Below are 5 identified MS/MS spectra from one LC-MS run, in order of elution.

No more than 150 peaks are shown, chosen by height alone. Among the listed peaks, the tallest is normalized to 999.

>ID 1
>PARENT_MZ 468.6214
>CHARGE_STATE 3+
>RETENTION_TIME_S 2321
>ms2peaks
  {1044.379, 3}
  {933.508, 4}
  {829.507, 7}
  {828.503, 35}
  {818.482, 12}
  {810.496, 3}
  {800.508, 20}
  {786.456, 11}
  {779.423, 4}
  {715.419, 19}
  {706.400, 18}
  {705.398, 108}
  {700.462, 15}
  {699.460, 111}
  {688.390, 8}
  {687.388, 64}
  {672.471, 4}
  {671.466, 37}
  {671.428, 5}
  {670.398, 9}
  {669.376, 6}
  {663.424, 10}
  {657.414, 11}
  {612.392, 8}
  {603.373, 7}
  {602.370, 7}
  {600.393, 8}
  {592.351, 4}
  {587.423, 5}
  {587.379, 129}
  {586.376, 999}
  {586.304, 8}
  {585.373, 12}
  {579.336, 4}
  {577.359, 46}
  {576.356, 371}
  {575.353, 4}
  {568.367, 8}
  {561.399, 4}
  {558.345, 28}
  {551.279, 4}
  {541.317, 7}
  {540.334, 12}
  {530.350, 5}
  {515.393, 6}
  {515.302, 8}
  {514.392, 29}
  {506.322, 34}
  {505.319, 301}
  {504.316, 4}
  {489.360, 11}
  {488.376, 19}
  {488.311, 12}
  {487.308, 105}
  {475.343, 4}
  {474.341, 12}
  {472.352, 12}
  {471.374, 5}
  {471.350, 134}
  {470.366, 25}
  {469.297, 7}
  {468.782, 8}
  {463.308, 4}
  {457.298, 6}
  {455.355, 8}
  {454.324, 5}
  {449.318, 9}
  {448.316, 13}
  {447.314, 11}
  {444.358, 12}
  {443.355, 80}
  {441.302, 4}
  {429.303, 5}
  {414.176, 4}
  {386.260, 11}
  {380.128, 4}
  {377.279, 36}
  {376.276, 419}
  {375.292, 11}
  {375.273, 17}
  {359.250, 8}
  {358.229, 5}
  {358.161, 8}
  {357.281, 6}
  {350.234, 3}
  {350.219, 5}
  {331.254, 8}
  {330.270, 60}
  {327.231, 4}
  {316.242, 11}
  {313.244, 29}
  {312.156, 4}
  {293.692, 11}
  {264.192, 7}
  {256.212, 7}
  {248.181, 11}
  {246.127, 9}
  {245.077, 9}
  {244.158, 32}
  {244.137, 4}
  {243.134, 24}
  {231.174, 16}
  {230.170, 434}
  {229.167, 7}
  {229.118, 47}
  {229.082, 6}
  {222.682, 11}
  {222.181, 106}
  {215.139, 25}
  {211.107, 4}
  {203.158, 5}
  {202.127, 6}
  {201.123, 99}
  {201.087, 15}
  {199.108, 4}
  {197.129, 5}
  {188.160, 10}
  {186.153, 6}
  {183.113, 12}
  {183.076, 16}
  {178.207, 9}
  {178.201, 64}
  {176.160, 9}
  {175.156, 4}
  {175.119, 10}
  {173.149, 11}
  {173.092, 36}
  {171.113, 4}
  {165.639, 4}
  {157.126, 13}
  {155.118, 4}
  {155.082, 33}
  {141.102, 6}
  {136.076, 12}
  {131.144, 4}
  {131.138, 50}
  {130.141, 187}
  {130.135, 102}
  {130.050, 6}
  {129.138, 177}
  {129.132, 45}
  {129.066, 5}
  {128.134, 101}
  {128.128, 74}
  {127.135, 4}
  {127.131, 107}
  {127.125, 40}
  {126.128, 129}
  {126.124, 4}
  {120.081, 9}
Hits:
#1 K[TMT6plex]IDLEAEK[TMT6plex] (90%)
Precursor mass error: -1.0 ppm; Backbone bonds with an ion: 6 of 7; Protein's organism: Mus musculus; Observed mass: 1402.842 Da
Ions assigned: y1 at 376.276, y2 at 505.319, y3 at 576.356, y4 at 705.398, y5 at 818.482, y6 at 933.508, b2 at 471.350, b3 at 586.376, b3++ at 293.692, b4 at 699.460, b4++ at 350.234, b5 at 828.503, y1-NH3 at 359.250, y2-H2O at 487.308, y2-H2O++ at 244.158, y3-H2O at 558.345, y4-H2O at 687.388, b2-NH3 at 454.324, b3-H2O at 568.367, b5-H2O at 810.496, a1 at 330.270, a2 at 443.355, a4 at 671.466, a5 at 800.508, internal EA-CO at 173.092, internal EA-H2O at 183.076, internal EA at 201.087, internal ID-CO at 201.123, internal LE-CO at 215.139, internal ID at 229.118, internal LE at 243.134, internal DLE at 358.161, tag ion at 230.170, reporter at 126.124, reporter at 126.128, reporter at 127.125, reporter at 127.131, reporter at 127.135, reporter at 128.128, reporter at 128.134, reporter at 129.132, reporter at 129.138, reporter at 130.135, reporter at 130.141, reporter at 131.138, reporter at 131.144, internal ID-CO iso1 at 202.127, tag ion iso1 at 231.174, internal LE iso1 at 244.137, y1 iso1 at 377.279, a2 iso1 at 444.358, b2 iso1 at 472.352, y2-H2O iso1 at 488.311, y2 iso1 at 506.322, y3 iso1 at 577.359, b3 iso1 at 587.379, a4 iso1 at 672.471, y4-H2O iso1 at 688.390, b4 iso1 at 700.462, y4 iso1 at 706.400, b5 iso1 at 829.507

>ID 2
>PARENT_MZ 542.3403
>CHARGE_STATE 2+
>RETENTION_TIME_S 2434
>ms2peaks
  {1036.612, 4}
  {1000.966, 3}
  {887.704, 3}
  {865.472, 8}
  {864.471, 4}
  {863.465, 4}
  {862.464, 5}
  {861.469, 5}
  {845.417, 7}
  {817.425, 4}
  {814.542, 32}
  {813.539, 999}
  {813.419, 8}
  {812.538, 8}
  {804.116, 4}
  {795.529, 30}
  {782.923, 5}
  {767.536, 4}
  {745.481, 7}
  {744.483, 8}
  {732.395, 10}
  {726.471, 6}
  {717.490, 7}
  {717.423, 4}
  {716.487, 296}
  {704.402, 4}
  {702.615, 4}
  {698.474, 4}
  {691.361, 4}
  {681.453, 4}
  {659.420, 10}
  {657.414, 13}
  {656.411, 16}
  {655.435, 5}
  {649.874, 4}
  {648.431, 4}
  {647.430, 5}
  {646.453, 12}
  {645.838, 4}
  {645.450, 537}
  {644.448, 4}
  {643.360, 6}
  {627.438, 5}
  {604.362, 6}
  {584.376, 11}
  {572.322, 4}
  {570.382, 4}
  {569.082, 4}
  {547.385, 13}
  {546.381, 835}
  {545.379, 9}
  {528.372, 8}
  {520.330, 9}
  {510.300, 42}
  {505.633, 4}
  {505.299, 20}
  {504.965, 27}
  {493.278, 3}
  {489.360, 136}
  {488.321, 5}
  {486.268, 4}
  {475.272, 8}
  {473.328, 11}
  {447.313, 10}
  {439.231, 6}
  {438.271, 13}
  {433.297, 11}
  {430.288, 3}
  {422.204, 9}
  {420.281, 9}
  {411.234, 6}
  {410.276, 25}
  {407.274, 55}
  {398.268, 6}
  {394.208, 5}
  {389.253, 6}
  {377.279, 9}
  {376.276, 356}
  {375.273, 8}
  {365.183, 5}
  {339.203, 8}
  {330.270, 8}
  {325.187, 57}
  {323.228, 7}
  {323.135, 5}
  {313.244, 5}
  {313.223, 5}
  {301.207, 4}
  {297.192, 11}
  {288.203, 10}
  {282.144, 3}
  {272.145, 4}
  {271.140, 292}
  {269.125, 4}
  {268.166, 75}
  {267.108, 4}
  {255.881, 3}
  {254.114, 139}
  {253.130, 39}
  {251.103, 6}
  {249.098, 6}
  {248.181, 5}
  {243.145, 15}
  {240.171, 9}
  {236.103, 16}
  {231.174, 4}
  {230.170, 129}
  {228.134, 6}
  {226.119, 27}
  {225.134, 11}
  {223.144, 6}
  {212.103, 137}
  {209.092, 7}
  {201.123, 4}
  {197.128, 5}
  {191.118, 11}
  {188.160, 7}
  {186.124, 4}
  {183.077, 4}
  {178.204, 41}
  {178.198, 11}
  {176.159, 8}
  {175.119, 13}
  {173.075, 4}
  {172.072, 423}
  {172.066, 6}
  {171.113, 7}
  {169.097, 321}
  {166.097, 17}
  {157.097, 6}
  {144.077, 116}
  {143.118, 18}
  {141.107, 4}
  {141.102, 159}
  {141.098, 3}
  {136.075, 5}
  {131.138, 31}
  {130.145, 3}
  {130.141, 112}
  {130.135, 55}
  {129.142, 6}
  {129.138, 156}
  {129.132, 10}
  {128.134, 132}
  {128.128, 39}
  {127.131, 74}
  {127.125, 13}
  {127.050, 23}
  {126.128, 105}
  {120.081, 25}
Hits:
#1 NGVPAVGLK[TMT6plex] (99%)
Precursor mass error: +0.9 ppm; Backbone bonds with an ion: 7 of 8; Protein's organism: Mus musculus; Observed mass: 1082.666 Da
Ions assigned: y1 at 376.276, y2 at 489.360, y3 at 546.381, y4 at 645.450, y4++ at 323.228, y5 at 716.487, y6 at 813.539, y6++ at 407.274, b2 at 172.072, b3 at 271.140, b5 at 439.231, y3-H2O at 528.372, y4-H2O at 627.438, b3-H2O at 253.130, b3-NH3 at 254.114, b5-NH3 at 422.204, a2 at 144.077, a3 at 243.145, a5 at 411.234, internal PA-CO at 141.102, internal AV-CO at 143.118, internal GV at 157.097, internal PA at 169.097, internal AV at 171.113, internal VP at 197.128, internal AVG at 228.134, internal VPA at 268.166, internal GVPA at 325.187, internal PAVGL at 438.271, tag ion at 230.170, reporter at 126.128, reporter at 127.125, reporter at 127.131, reporter at 128.128, reporter at 128.134, reporter at 129.132, reporter at 129.138, reporter at 129.142, reporter at 130.135, reporter at 130.141, reporter at 130.145, reporter at 131.138, b2 iso1 at 173.075, tag ion iso1 at 231.174, b3 iso1 at 272.145, y1 iso1 at 377.279, y3 iso1 at 547.385, y4 iso1 at 646.453, y5 iso1 at 717.490, y6 iso1 at 814.542

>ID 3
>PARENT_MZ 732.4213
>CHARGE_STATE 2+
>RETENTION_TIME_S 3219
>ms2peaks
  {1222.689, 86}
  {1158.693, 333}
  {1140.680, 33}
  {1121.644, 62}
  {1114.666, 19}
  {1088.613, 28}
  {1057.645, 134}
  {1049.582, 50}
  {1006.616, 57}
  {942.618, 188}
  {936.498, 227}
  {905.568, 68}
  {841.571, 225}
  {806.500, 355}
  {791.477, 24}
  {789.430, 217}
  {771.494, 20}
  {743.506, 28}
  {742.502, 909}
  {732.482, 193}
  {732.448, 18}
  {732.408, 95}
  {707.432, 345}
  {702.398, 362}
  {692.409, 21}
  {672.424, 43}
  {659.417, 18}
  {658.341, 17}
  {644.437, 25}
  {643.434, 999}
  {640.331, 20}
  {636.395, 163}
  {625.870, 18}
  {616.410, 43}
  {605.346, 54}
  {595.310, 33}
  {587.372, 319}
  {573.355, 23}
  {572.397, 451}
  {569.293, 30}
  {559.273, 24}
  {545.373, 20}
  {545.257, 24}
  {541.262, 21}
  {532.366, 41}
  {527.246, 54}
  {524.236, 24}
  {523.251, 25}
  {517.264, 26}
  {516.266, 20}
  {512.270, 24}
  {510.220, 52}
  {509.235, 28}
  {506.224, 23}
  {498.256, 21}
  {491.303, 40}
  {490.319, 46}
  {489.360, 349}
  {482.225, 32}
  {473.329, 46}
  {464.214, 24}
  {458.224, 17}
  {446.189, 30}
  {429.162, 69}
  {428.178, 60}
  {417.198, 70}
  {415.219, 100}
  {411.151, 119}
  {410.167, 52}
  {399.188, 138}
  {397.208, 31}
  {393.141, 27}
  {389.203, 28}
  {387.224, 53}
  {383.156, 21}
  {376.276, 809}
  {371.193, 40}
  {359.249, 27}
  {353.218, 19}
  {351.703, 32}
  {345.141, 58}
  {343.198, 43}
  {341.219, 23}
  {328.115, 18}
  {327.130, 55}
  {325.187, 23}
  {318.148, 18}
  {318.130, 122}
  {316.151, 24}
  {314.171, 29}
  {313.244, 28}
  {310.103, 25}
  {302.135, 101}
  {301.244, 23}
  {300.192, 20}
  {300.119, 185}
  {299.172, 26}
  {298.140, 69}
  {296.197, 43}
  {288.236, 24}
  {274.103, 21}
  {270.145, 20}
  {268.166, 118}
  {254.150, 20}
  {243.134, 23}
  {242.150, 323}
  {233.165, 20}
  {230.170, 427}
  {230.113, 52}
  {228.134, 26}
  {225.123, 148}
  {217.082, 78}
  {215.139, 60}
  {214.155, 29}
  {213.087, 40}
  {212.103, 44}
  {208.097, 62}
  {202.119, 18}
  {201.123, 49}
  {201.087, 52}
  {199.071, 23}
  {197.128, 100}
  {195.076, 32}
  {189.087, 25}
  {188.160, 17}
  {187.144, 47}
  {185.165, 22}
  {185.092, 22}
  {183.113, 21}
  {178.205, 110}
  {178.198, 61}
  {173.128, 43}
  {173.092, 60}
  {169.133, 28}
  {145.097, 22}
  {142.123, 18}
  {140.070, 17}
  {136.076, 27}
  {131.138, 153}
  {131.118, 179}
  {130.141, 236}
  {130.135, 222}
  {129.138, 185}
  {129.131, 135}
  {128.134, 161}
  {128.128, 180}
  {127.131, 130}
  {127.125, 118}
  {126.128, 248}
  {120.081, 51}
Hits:
#1 IQTDTVVAM[Oxidation]LK[TMT6plex] (99%)
Precursor mass error: +0.8 ppm; Backbone bonds with an ion: 9 of 10; Protein's organism: Mus musculus; Observed mass: 1462.828 Da
Ions assigned: y1 at 376.276, y2 at 489.360, y3 at 636.395, y4 at 707.432, y5 at 806.500, y6 at 905.568, y7 at 1006.616, y8 at 1121.644, y9 at 1222.689, b2 at 242.150, b3 at 343.198, b4 at 458.224, b5 at 559.273, b6 at 658.341, y1-NH3 at 359.249, y3-CH4SO at 572.397, y4-CH4SO at 643.434, y5-CH4SO at 742.502, y6-CH4SO at 841.571, y7-CH4SO at 942.618, y8-CH4SO at 1057.645, y9-CH4SO at 1158.693, b2-NH3 at 225.123, b3-H2O at 325.187, b5-H2O at 541.262, b6-H2O at 640.331, a2 at 214.155, internal DTV-H2O at 298.140, internal TDT-H2O at 300.119, internal TVV at 300.192, internal DTV at 316.151, internal TDT at 318.130, internal VAM[Oxidation] at 318.148, internal QTD-H2O at 327.130, internal QTD at 345.141, internal DTVV at 415.219, internal TDTV at 417.198, internal QTDT at 446.189, tag ion at 230.170, reporter at 126.128, reporter at 127.125, reporter at 127.131, reporter at 128.128, reporter at 128.134, reporter at 129.131, reporter at 129.138, reporter at 130.135, reporter at 130.141, reporter at 131.138, y4-CH4SO iso1 at 644.437, y5-CH4SO iso1 at 743.506

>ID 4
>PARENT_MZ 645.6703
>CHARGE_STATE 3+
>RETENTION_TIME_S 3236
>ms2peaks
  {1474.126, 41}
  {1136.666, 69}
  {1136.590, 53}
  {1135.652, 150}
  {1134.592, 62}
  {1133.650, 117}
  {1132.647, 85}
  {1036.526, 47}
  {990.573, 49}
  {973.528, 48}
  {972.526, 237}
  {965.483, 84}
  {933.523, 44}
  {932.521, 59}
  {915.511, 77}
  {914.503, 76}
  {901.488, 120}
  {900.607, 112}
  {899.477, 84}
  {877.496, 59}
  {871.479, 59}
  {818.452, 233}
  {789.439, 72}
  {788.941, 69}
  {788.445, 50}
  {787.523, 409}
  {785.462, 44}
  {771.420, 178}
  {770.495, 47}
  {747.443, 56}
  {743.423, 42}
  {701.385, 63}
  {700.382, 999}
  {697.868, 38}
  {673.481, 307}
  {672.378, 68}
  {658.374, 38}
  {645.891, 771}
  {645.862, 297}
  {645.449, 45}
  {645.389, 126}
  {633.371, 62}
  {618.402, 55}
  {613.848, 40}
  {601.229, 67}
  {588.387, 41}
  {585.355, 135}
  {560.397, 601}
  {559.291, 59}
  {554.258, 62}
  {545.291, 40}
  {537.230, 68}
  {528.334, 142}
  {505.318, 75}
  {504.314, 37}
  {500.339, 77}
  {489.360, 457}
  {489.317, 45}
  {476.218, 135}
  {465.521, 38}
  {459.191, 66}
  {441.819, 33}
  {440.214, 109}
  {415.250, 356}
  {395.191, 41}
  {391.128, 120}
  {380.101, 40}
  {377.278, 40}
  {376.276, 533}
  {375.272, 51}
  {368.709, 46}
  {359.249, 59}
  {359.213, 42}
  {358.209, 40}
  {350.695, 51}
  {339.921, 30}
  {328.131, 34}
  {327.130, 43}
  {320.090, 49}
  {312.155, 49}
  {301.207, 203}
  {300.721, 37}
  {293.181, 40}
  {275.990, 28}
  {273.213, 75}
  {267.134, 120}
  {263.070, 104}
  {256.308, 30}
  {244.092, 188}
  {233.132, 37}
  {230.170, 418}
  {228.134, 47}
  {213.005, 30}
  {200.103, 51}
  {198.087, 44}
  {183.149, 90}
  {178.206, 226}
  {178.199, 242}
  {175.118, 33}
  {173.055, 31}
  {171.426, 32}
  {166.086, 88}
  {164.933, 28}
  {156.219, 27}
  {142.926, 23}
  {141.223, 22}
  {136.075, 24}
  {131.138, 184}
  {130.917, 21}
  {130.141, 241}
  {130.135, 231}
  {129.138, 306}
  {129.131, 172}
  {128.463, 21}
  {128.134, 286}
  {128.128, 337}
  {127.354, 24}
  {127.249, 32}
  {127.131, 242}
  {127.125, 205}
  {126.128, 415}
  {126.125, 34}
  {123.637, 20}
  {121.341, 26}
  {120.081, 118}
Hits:
#1 [TMT6plex]-ANIGDAQAM[Oxidation]GQRPITF (99%)
Precursor mass error: +0.4 ppm; Backbone bonds with an ion: 12 of 15; Protein's organism: Mus musculus; Observed mass: 1933.989 Da
Ions assigned: y1 at 166.086, y2 at 267.134, y5 at 633.371, y7 at 818.452, y8 at 965.483, y9 at 1036.526, b1 at 301.207, b2 at 415.250, b3 at 528.334, b4 at 585.355, b5 at 700.382, b6 at 771.420, b7 at 899.477, y6-H2O at 743.423, y8-CH4SO at 901.488, y9-CH4SO at 972.526, a1 at 273.213, a3 at 500.339, a7 at 871.479, internal GDA at 244.092, immonium F at 120.081, tag ion at 230.170, reporter at 126.125, reporter at 126.128, reporter at 127.125, reporter at 127.131, reporter at 128.128, reporter at 128.134, reporter at 129.131, reporter at 129.138, reporter at 130.135, reporter at 130.141, reporter at 131.138, b5 iso1 at 701.385, y9-CH4SO iso1 at 973.528

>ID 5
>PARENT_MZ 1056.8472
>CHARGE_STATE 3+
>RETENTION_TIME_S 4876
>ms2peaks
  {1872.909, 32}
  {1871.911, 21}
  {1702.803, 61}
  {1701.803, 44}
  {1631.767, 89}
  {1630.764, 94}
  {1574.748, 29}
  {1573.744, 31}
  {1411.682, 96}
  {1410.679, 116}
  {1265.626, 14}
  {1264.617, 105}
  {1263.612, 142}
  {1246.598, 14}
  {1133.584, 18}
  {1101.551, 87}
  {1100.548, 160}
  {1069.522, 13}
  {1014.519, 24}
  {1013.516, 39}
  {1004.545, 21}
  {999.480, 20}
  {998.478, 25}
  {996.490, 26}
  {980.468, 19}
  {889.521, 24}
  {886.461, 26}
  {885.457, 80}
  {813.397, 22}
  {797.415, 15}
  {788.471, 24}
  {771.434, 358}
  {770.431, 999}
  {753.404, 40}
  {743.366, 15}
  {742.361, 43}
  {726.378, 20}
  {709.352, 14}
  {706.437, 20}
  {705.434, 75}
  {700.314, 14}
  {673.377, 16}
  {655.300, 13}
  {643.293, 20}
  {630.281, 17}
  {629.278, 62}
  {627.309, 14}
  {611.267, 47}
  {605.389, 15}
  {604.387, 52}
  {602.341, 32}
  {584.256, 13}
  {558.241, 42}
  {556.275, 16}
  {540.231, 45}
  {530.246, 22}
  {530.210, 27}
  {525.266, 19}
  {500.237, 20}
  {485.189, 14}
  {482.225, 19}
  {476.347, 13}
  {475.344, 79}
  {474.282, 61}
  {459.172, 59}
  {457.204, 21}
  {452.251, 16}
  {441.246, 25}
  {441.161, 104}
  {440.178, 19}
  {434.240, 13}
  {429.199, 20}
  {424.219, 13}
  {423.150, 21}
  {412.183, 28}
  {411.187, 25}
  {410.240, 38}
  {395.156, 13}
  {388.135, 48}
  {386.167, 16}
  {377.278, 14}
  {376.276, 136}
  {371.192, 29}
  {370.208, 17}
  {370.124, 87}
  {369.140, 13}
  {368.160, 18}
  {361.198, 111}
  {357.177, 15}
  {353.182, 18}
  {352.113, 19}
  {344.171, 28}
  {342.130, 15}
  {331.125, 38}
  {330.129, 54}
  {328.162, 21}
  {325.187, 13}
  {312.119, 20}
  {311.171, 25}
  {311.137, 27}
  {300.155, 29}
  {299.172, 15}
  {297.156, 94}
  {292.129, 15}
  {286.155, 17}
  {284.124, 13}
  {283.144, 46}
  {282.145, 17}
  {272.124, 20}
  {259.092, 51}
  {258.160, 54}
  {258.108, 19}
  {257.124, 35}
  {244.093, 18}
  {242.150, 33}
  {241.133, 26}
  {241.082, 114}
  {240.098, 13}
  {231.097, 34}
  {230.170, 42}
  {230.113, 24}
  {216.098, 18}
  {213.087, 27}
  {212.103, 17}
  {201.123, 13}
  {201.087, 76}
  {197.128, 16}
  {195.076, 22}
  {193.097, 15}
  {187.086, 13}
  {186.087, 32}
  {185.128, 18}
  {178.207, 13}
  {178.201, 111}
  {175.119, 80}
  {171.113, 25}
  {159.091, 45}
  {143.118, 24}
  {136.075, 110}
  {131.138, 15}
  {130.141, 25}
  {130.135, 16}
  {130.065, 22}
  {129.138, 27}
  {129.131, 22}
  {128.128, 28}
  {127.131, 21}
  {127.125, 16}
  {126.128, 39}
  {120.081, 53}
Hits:
#1 EEEAVAIANAAEVGLAGYFYSQDPAQIWR (99%)
Precursor mass error: -0.1 ppm; Backbone bonds with an ion: 24 of 28; Protein's organism: Mus musculus; Observed mass: 3167.520 Da
Ions assigned: y1 at 175.119, y2 at 361.198, y3 at 474.282, y4 at 602.341, y5 at 673.377, y6 at 770.431, y7 at 885.457, y8 at 1013.516, y9 at 1100.548, y10 at 1263.612, y11 at 1410.679, y12 at 1573.744, y13 at 1630.764, y14 at 1701.803, y16 at 1871.911, b2 at 259.092, b3 at 388.135, b4 at 459.172, b5 at 558.241, b6 at 629.278, b7 at 742.361, b8 at 813.397, b10 at 998.478, b11 at 1069.522, y2-NH3 at 344.171, y6-NH3 at 753.404, y8-NH3 at 996.490, b2-H2O at 241.082, b3-H2O at 370.124, b4-H2O at 441.161, b5-H2O at 540.231, b6-H2O at 611.267, b10-H2O at 980.468, a2 at 231.097, a5 at 530.246, internal AV-CO at 143.118, internal AV at 171.113, internal AI at 185.128, internal AN at 186.087, internal EA at 201.087, internal DP at 213.087, internal SQ at 216.098, internal QI at 242.150, internal QD at 244.093, internal ANA at 257.124, internal AAE at 272.124, internal EAV-H2O at 282.145, internal YF-CO at 283.144, internal DPA at 284.124, internal AGY at 292.129, internal PAQ at 297.156, internal IAN at 299.172, internal EAV at 300.155, internal YF at 311.137, internal EEA-H2O at 312.119, internal ANAA at 328.162, internal EEA at 330.129, internal SQD at 331.125, internal AEVG at 357.177, internal GYF at 368.160, internal AIAN at 370.208, internal EAVA at 371.192, internal NAAE at 386.167, internal PAQI at 410.240, internal QDPA at 412.183, internal EEAV at 429.199, immonium F at 120.081, immonium Y at 136.075, immonium W at 159.091, reporter at 126.128, reporter at 127.125, reporter at 127.131, reporter at 128.128, reporter at 129.131, reporter at 129.138, reporter at 130.135, reporter at 130.141, reporter at 131.138, b6 iso1 at 630.281, b7 iso1 at 743.366, y6 iso1 at 771.434, y7 iso1 at 886.461, b10 iso1 at 999.480, y8 iso1 at 1014.519, y9 iso1 at 1101.551, y10 iso1 at 1264.617, y10 iso2 at 1265.626, y11 iso1 at 1411.682, y12 iso1 at 1574.748, y13 iso1 at 1631.767, y14 iso1 at 1702.803, y16 iso1 at 1872.909

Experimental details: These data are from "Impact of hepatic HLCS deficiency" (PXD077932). The origin of the sample is Mus musculus. Experimental condition: run type: fraction series; material: liver; genotype: Hlcs floxed; time: 24 h fasted; tmt mix: eGFP-injected control and iCre-injected Hlcs liver knockout; fraction: 14. Protease for the digest: trypsin. Acquisition: HCD on Orbitrap Fusion Lumos.